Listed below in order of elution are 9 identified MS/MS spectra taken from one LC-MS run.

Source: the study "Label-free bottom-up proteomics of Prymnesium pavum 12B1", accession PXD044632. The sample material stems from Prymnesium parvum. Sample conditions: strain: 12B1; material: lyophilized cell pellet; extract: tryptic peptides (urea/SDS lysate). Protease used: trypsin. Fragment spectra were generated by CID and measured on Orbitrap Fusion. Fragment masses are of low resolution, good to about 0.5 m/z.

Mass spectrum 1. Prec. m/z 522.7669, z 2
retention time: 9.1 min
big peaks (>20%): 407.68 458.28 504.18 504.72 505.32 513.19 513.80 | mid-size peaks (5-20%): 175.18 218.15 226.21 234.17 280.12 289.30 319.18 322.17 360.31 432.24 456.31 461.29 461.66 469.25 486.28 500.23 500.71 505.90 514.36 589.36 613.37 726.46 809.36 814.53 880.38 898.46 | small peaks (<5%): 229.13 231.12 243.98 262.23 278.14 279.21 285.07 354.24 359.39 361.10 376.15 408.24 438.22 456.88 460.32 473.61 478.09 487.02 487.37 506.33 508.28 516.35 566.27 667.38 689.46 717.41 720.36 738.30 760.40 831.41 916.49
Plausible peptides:
1) ETPQQTAAAK [0.99]
Peak labels: 513.80 = precursor-H2O++; 407.68 = y8++; 458.28 = y9++; 814.53 = y8; 880.38 = b9-H2O; 898.46 = b9; 461.29 = y5; 589.36 = y6; 360.31 = y4; 289.30 = y3; 218.15 = y2; 456.31 = b4; 809.36 = b8-H2O; 738.30 = b7-H2O; 717.41 = y7; 438.22 = b4-H2O; 566.27 = b5-H2O; 667.38 = b6-H2O; 231.12 = b2

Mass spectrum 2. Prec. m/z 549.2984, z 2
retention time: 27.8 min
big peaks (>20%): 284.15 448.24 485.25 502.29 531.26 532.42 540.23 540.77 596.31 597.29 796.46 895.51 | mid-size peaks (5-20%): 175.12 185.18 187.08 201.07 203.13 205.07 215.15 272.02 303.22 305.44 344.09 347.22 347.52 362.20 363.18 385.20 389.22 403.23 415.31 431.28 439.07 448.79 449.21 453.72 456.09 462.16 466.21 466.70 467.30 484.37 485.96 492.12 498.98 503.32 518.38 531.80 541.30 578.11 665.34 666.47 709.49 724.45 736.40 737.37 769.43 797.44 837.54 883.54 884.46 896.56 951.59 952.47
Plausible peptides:
1) TTVSLPHGTGK [0.99]
Peak labels: 540.23 = precursor-H2O++; 596.31 = y6; 796.46 = y8; 895.51 = y9; 448.24 = y9++; 597.29 = y6 isotope; 284.15 = b3-H2O; 502.29 = b5; 736.40 = b7; 484.37 = b5-H2O; 362.20 = y4; 175.12 = a2; 797.44 = y8 isotope; 709.49 = y7; 896.56 = y9 isotope; 187.08 = y2-NH3; 503.32 = b5 isotope; 185.18 = b2-H2O; 203.13 = b2; 951.59 = b10; 389.22 = b4; 363.18 = y4 isotope

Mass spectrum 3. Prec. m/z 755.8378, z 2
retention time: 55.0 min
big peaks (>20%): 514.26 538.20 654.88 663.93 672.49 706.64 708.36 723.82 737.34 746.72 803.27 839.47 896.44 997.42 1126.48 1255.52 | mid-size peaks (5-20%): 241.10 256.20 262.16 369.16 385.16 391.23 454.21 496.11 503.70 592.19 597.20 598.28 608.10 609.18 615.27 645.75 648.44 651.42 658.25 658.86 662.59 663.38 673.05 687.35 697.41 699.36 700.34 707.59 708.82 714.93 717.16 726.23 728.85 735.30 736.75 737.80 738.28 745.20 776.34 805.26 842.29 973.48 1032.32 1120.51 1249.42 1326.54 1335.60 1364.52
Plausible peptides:
1) LAAEETGMGLM(ox)EDK [0.99]
Peak labels: 746.72 = precursor-H2O++; 708.36 = y6; 997.42 = y9; 896.44 = y8; 663.93 = y12++; 1126.48 = y10; 839.47 = y7; 803.27 = b8; 538.20 = y4; 1255.52 = y11; 514.26 = b5; 973.48 = b10; 1326.54 = y12; 391.23 = y3; 1364.52 = b13; 699.36 = y13++; 597.20 = b6-H2O; 385.16 = b4; 615.27 = b6; 1120.51 = b11; 1249.42 = b12; 651.42 = y5; 842.29 = b9-H2O; 256.20 = b3; 262.16 = y2

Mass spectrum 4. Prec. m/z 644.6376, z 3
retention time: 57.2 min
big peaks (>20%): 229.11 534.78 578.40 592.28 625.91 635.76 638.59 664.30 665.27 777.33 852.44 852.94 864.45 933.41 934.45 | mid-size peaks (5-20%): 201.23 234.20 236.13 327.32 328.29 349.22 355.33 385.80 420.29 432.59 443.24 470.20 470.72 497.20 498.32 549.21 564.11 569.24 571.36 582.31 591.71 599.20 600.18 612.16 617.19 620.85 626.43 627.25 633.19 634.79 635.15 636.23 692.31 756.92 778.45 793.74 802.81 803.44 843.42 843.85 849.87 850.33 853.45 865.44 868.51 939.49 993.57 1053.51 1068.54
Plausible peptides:
1) LDVDKPAEAESLDEADSK [0.99]
Peak labels: 664.30 = y6; 864.45 = y8; 852.44 = y16++; 534.78 = b10++; 777.33 = y7; 625.91 = b12-H2O++; 578.40 = b11++; 665.27 = y6 isotope; 229.11 = b2; 1068.54 = b10; 234.20 = y2; 868.51 = b8; 634.79 = b12++; 420.29 = y4; 939.49 = b9; 470.20 = b9++; 865.44 = y8 isotope; 549.21 = y5; 349.22 = y3; 802.81 = y15++; 993.57 = y9; 692.31 = b13++; 571.36 = b5; 201.23 = a2; 443.24 = b4; 497.20 = y9++; 849.87 = b16++; 778.45 = y7 isotope; 633.19 = y12++; 756.92 = b14++

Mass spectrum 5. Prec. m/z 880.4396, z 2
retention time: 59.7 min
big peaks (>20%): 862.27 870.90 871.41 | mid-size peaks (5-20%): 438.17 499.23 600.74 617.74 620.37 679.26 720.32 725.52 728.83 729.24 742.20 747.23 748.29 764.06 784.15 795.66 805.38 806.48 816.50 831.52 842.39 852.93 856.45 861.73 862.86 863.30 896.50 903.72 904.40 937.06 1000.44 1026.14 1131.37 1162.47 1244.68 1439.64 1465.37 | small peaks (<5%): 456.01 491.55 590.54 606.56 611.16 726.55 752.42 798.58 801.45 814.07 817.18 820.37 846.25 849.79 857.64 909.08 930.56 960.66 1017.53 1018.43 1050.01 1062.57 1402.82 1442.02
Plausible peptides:
1) ELEGSQVIVGGTQTEGR [0.90]
Peak labels: 871.41 = precursor-H2O++; 805.38 = y8; 904.40 = y9; 748.29 = y7; 806.48 = y8 isotope; 856.45 = b8; 1244.68 = y12; 1000.44 = y10-NH3; 857.64 = b8 isotope; 1017.53 = y10

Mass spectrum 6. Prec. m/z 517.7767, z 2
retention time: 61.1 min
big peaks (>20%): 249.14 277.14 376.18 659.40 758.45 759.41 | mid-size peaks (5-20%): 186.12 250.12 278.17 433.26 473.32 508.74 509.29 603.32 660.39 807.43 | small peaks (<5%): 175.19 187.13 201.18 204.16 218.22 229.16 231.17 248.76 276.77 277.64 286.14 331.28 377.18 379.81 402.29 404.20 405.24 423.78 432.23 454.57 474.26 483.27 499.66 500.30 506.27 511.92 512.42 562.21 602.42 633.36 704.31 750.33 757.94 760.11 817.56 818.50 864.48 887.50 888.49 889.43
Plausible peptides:
1) FEVGEAALAK [0.99]
Peak labels: 758.45 = y8; 277.14 = b2; 659.40 = y7; 249.14 = a2; 759.41 = y8 isotope; 376.18 = b3; 660.39 = y7 isotope; 473.32 = y5; 433.26 = b4; 602.42 = y6; 377.18 = b3 isotope; 331.28 = y3; 888.49 = b9; 817.56 = b8; 474.26 = y5 isotope; 562.21 = b5; 201.18 = y2-NH3; 704.31 = b7; 402.29 = y4; 887.50 = y9; 218.22 = y2; 405.24 = a4; 889.43 = b9 isotope; 818.50 = b8 isotope; 633.36 = b6

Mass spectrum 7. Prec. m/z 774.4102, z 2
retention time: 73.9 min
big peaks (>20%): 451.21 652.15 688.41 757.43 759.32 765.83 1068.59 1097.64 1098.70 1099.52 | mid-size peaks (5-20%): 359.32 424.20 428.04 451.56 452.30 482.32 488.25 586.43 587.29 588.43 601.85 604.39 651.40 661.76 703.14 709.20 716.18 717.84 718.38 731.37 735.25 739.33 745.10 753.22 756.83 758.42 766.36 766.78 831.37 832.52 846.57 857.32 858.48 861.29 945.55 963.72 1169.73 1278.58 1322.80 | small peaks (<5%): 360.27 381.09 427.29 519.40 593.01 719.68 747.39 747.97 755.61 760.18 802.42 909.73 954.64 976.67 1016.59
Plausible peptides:
1) GGPPAAPGILMPASSPK [0.90]
Peak labels: 765.83 = precursor-H2O++; 451.21 = b6; 1097.64 = y11; 718.38 = b9; 586.43 = y6; 766.36 = precursor-NH3++; 831.37 = b10

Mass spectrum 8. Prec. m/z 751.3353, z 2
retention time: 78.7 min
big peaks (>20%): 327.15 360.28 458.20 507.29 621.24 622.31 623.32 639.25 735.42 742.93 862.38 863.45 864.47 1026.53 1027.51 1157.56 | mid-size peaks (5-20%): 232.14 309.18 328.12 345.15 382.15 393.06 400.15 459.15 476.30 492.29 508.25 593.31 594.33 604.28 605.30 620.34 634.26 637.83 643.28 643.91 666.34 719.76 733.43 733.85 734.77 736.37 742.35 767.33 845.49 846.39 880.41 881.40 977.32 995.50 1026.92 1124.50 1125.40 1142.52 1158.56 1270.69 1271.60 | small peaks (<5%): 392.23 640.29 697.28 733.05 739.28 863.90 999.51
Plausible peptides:
1) ESQMYQLDFQGR [0.99]
Peak labels: 622.31 = y5; 863.45 = y7; 735.42 = y6; 1026.53 = y8; 621.24 = b5-H2O; 507.29 = y4; 862.38 = b7-H2O; 458.20 = b4-H2O; 327.15 = b3-H2O; 360.28 = y3; 639.25 = b5; 1157.56 = y9; 623.32 = y5 isotope; 736.37 = y6 isotope; 742.35 = precursor-H2O++; 1270.69 = b10; 995.50 = b8; 643.28 = y10++; 232.14 = y2; 345.15 = b3; 880.41 = b7; 1124.50 = b9-H2O; 1142.52 = b9; 1271.60 = b10 isotope; 1158.56 = y9 isotope; 476.30 = b4; 767.33 = b6; 604.28 = y5-H2O; 845.49 = y7-H2O; 881.40 = b7 isotope; 508.25 = y4 isotope; 739.28 = a6; 640.29 = b5 isotope

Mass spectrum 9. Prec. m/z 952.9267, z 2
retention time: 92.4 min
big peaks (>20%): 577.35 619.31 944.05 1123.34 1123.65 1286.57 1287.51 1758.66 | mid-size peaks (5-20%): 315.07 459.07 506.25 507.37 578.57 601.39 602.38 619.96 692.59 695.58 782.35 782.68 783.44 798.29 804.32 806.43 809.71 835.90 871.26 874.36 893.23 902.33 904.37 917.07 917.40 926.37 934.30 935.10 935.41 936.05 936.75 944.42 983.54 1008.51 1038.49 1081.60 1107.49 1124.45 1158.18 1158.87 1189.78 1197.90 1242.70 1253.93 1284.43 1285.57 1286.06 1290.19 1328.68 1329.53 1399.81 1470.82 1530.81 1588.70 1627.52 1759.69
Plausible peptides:
1) GTEFAIYDDSNDPYGLK [0.99]
Peak labels: 1286.57 = y11; 577.35 = y5; 944.05 = precursor-H2O++; 1758.66 = b16; 1287.51 = y11 isotope; 1123.65 = y10; 619.31 = b6; 782.35 = b7; 601.39 = b6-H2O; 1399.81 = y12; 1008.51 = y9; 893.23 = y8; 1470.82 = y13; 1328.68 = b12; 806.43 = y7; 506.25 = b5; 1759.69 = b16 isotope; 692.59 = y6; 1588.70 = b14; 1081.60 = b10-H2O; 809.71 = y14++; 1627.52 = b15-H2O